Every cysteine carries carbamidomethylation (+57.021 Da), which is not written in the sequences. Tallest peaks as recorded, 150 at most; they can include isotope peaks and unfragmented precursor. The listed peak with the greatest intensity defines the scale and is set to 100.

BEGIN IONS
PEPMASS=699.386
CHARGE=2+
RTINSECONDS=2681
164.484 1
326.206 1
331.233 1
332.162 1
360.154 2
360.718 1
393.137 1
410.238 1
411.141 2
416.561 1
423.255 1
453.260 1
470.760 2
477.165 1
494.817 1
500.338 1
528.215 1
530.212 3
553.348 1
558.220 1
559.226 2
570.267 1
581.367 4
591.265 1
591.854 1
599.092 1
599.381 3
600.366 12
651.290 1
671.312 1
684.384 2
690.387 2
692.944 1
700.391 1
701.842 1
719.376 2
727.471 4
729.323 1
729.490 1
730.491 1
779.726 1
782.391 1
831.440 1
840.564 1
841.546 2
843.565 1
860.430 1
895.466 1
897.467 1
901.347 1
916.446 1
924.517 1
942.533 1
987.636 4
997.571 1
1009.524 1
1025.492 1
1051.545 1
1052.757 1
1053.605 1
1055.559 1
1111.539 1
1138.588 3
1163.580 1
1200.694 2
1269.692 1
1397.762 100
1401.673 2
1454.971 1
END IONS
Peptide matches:
1) (pyro)-QSPDFLKPELLK | 99%
Mods: cyclisation to pyroglutamate on the N-terminus
Formula: C66H104N14O19
Backbone bonds with an ion: 7 of 11
Protein: CubicO group peptidase, beta-lactamase class C family (SAMN05444388_102346, A0A1M5J2I6)
Position in protein: 300-311
Observed mass: 1396.757 Da
Residues whose order the peaks leave open: Q1-S2, P3-D4, P8-E9, L11-K12
Ions assigned: 393.137 [b(4)-H2O]; 558.220 [b(5)]; 581.367 [y(5)-H2O]; 591.854 [y(10)-NH3++]; 599.381 [y(5)]; 600.366 [y(10)++]; 671.312 [b(6)]; 690.387 [parent-H2O++]; 727.471 [y(6)]; 782.391 [b(7)-NH3]; 840.564 [y(7)]; 987.636 [y(8)]; 1025.492 [b(9)]; 1138.588 [b(10)]

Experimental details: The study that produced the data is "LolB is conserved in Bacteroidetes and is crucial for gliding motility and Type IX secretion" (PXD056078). The sample was obtained from Flavobacterium johnsoniae. Protease for the digest: trypsin. Instrument: timsTOF Pro.